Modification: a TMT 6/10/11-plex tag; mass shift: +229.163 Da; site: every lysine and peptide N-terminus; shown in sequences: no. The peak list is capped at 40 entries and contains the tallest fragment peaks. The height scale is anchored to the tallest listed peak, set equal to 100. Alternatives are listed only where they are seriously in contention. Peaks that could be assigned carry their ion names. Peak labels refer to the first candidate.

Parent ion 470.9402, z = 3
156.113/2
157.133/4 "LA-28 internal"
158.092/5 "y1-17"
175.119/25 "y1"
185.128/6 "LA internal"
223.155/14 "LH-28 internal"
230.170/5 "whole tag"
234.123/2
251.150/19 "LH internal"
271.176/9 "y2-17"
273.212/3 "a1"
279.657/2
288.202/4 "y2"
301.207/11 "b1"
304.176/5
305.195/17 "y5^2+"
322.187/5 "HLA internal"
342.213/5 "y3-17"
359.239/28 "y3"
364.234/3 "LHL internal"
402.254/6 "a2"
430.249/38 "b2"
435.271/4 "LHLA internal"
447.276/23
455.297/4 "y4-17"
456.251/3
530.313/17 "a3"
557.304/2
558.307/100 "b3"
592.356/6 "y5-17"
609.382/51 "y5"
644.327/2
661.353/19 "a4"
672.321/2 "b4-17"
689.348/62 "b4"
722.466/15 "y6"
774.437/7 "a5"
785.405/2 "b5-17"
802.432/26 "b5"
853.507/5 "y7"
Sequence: AEQMLHLALR (confident, 99%)
PTMs: only the fixed ones
Formula: C59[13C]4H108N17[15N]O16S
Error: -2.0 ppm
Share of listed intensity explained: 93%
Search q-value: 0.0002
Source protein: Tetratricopeptide repeat protein 19 homolog, mitochondrial (Ttc19, Q8SYD0)
Species: Drosophila melanogaster
Observed mass: 1409.799 Da

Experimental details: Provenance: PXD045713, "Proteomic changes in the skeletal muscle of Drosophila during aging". This one is from Drosophila melanogaster. Recorded for this sample: run type: fraction series; strain: w1118; material: thorax (skeletal muscle), male; mixed conditions: age 1 week and 8 weeks; fraction: 2. Enzyme used for proteolysis: trypsin. For these measurements the instrument was Orbitrap Fusion and fragmentation was done by HCD.